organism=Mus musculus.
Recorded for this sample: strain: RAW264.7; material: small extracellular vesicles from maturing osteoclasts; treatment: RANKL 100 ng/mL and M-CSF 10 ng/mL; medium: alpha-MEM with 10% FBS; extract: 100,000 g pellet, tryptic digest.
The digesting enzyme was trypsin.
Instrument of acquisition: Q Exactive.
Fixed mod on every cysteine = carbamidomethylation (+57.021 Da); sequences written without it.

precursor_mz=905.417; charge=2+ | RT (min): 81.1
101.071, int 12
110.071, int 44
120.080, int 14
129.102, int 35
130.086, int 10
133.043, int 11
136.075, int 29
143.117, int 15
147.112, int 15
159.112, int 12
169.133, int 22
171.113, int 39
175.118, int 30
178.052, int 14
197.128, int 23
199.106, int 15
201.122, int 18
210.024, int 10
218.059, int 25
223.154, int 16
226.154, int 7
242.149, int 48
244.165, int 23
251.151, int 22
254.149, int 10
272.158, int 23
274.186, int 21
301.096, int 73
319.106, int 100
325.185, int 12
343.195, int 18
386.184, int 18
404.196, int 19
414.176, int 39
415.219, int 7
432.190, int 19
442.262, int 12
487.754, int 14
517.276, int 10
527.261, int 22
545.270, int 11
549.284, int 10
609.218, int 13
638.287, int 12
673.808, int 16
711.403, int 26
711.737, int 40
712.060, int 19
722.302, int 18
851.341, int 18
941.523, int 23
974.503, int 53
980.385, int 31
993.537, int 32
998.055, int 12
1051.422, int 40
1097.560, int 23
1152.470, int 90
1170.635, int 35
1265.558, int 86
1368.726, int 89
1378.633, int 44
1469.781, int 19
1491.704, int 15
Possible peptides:
  CGTIILTAEELNCCR, probability 0.99
Elemental formula: C72H124N22O26S3
Bonds covered: 11 of 14
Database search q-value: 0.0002
From protein: Copine-8 (Cpne8, Q9DC53)
Location: 156-170
Precursor neutral mass: 1808.819 Da
Order taken from the database: C1-G2, N12-C14
Peaks accounted for: {"a1": 133.043, "y1": 175.118, "b2": 218.059, "int. GTI-H2O": 254.149, "int. GTI": 272.158, "b3-H2O": 301.096, "b3": 319.106, "a4": 404.196, "b4-H2O": 414.176, "int. LTAE": 415.219, "b4": 432.190, "a5": 517.276, "b5-H2O": 527.261, "b5": 545.270, "y4": 609.218, "y5": 722.302, "y6": 851.341, "y7": 980.385, "y8": 1051.422, "y9": 1152.470, "y10": 1265.558, "y11": 1378.633, "y12": 1491.704}